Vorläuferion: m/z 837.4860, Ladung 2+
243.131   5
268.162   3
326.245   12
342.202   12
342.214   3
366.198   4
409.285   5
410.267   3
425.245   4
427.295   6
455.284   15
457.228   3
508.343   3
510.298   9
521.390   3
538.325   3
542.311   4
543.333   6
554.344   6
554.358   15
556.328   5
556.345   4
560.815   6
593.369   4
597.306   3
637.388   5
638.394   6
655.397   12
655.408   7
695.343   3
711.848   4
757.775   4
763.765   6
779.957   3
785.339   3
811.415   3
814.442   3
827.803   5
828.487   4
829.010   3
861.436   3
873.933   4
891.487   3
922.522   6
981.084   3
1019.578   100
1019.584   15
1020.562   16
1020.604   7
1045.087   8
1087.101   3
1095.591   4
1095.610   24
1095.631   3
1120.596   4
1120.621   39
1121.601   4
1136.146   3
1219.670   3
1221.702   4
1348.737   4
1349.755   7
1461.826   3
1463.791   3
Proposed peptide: VILEVTPPTYSTLLK
Probability correct: 90%
Modified residues: none
Formula: C79H132N16O23
Calculated monoisotopic mass: 1672.9651 Da
Precursor mass error: -4.6 ppm
Precursor neutral mass: 1672.957 Da
Residues the ladder does not order: V1-I2, P8-K15
Peak identities: 326.245 [b3], 342.202 [internal-LEV], 427.295 [a4], 455.284 [b4], 510.298 [y9²⁺], 554.358 [b5], 560.815 [y10²⁺], 637.388 [b6-H2O], 655.408 [b6], 828.487 [precursor-H2O²⁺], 922.522 [y8], 1019.578 [y9], 1095.610 [b10-H2O], 1120.621 [y10], 1219.670 [y11], 1348.737 [y12], 1461.826 [y13]

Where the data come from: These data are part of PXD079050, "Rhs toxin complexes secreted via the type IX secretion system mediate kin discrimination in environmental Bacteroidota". Source organism: Chryseobacterium nematophagum. Sample conditions: material: culture supernatant (secreted proteins); genotype: wild type; time: overnight culture; extract: TCA precipitation. Enzyme used for proteolysis: trypsin. The experiment used timsTOF HT as its mass spectrometer.